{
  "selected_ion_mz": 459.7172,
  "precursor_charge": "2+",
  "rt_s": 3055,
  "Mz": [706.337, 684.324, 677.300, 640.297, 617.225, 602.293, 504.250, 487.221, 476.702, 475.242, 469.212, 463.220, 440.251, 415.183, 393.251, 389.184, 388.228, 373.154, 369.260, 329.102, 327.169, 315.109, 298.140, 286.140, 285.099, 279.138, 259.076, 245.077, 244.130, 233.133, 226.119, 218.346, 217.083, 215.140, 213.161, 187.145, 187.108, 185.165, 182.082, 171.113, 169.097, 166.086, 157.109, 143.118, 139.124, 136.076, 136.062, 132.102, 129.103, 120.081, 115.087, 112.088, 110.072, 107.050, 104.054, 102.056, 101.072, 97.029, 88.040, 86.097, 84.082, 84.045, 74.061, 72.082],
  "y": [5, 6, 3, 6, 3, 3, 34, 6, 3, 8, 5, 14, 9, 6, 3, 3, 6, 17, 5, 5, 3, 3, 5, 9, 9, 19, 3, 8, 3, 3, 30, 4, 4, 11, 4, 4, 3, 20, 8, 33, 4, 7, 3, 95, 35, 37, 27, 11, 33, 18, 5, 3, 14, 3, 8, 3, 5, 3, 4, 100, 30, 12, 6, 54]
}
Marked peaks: 86.097 is imm(L/I) | 143.118 is a2+ | 72.082 is imm(V) | 504.250 is y4+ | 171.113 is b2+ | 226.119 is PQ internal | 279.138 is y2+ | 373.154 is PQM[+15.9949] internal | 84.045 is imm(E-H2O) | 215.140 is y2-CH4SO+ | 132.102 is y1+ | 440.251 is y4-CH4SO+ | 286.140 is b3+ | 104.054 is imm(M) | 245.077 is DE internal | 640.297 is b6+ | 684.324 is y6-CH4SO+ | 487.221 is y4-NH3+ | 415.183 is b4+ | 101.072 is imm(Q) | 217.083 is DE-CO internal | 88.040 is imm(D) | 389.184 is y3-H2O+ | 102.056 is imm(E)
Sequences that fit:
1. AVDEPQM[+15.9949]L (99%)
Mods: oxidation on M7
Monoisotopic mass: 917.4164 Da
Intensity explained: 57%
Protein's organism: Homo sapiens
Measured neutral mass: 917.420 Da

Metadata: Derived from Homo sapiens. Recorded for this sample: extract: MHC class I immunoprecipitated peptides. Which protease was used? None; the peptides were measured undigested. The instrument used was orbitrap.